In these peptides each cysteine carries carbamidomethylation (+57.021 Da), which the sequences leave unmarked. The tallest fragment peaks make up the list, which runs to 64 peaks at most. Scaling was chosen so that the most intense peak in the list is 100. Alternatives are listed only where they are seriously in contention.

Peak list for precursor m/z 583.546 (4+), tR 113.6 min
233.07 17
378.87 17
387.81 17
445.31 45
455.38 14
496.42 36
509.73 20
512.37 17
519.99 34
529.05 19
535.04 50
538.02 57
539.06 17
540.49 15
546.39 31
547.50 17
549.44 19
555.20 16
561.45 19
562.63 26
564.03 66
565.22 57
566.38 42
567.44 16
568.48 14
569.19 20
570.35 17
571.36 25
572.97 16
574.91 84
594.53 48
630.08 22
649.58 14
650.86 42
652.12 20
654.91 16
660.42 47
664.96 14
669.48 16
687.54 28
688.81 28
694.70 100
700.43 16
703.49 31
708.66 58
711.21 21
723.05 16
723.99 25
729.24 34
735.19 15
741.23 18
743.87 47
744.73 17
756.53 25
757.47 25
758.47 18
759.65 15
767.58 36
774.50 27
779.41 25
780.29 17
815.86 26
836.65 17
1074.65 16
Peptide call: TMEERLANEILDAANNTGAAVK (very high)
Mods: none
Elemental formula: C96H163N29O36S
Monoisotopic mass: 2330.1536 Da
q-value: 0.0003
Protein match: Small ribosomal subunit protein uS7 (rpsG, P21469)
Protein positions: 115-136
Protein's organism: Bacillus subtilis
Observed mass: 2330.155 Da
Explained peaks:
- 233.07: b(2)
- 387.81: y(8)^2+
- 445.31: y(5)
- 538.02: b(9)^2+
- 546.39: y(6)
- 572.97: y(12)^2+
- 594.53: b(10)^2+
- 650.86: b(11)^2+
- 660.42: y(7)
- 708.66: b(12)^2+
- 743.87: b(13)^2+
- 756.53: y(8)-H2O
- 774.50: y(8)
- 779.41: b(14)^2+
- 836.65: b(15)^2+
- 1074.65: b(9)

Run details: The material is from Bacillus subtilis subsp. subtilis str. 168. Sample conditions: strain: 168 trp+; material: cells; extract: Lys-C digest; method: LTQ Orbitrap Elite, CID. Ions fragmented via CID. MS2 resolution: low (0.5 m/z tolerance).